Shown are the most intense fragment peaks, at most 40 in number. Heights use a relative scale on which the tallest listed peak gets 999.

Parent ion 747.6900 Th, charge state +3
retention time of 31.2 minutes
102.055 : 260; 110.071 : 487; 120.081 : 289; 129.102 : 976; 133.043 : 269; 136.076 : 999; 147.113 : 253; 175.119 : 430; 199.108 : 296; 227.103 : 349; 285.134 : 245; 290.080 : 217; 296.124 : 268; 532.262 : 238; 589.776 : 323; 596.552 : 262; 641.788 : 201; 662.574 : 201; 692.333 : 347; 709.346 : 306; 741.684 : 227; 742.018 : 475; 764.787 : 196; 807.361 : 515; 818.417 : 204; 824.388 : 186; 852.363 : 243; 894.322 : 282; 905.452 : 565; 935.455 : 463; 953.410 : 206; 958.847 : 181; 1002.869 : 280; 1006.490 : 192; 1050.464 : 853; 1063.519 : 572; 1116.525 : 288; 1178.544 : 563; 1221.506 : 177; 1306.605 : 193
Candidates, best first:
#1 DGDRYSLKQDGTSC(+57.02)ELQIR [90%]
Mods: carbamidomethylation on C14
Explained intensity: 50%
Cleavages seen: 8 of 18
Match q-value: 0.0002
Residues the ladder does not order: D1-L7, C14-I18
Assigned peaks:
102.055,imm. E
133.043,imm. C(cam)
136.076,imm. Y
175.119,y1
290.080,int. C(+57.02)E
532.262,b9²⁺
589.776,b10²⁺
709.346,y12-NH3²⁺
741.684,precursor-H2O³⁺
742.018,precursor-NH3³⁺
807.361,b7
818.417,y6
905.452,y7
935.455,b8
1006.490,y8
1063.519,b9
1178.544,b10
1306.605,y11

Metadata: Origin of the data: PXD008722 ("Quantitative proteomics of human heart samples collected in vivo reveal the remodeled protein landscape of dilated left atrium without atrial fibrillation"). Sample from Homo sapiens. Recorded for this sample: material: right atrium biopsy; clinical group: mitral valve regurgitation; fraction: 1. Protease used: trypsin. Instrument: Q Exactive (fragmentation by HCD).